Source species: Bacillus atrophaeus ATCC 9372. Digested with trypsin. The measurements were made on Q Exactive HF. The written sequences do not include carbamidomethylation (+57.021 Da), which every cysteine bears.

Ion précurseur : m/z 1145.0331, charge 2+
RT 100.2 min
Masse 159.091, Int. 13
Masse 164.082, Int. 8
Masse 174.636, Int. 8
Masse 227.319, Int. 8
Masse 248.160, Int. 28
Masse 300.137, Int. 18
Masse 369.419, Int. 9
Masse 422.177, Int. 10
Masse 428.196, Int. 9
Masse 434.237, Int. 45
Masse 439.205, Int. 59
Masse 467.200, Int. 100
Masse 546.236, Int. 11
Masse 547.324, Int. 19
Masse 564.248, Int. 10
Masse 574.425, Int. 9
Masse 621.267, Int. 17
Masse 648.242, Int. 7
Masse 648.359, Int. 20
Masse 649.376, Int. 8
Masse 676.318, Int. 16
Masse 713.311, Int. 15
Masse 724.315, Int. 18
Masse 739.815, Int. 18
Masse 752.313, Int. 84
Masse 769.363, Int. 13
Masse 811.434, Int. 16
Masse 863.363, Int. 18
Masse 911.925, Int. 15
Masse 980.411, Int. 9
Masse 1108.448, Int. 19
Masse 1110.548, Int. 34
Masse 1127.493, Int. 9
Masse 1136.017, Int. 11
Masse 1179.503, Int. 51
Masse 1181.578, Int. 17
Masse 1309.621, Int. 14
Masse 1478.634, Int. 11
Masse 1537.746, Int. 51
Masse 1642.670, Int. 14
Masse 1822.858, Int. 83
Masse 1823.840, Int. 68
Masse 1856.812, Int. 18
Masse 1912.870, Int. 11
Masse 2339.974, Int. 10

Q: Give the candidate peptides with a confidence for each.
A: ANSGHPGMPMGAAPMAYTLWTK
ID confidence: 0.99

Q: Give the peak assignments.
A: Imm-W at 159.091, y2 at 248.160, internal-APM at 300.137, internal-PMGAA at 428.196, y3 at 434.237, a5 at 439.205, b5 at 467.200, b6-H2O at 546.236, y4 at 547.324, b6 at 564.248, b7 at 621.267, y5 at 648.359, a8 at 724.315, b16(2+) at 739.815, b8 at 752.313, y14(2+) at 769.363, y6 at 811.434, b18-NH3(2+) at 863.363, y17(2+) at 911.925, b10 at 980.411, b12 at 1108.448, y9 at 1110.548, precursor-H2O(2+) at 1136.017, b13 at 1179.503, y10 at 1181.578, b16 at 1478.634, y14 at 1537.746, y17 at 1822.858

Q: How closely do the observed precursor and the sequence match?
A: The calculated m/z is 1145.0343, so the error is -1.0 ppm.

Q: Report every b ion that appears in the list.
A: b5, b6, b7, b8, b10, b12, b13 and b16.

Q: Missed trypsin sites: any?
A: It has none.

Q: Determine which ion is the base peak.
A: Ion b5 is the peak at m/z 467.200: the first 5 residues (ANSGH), charge 1+.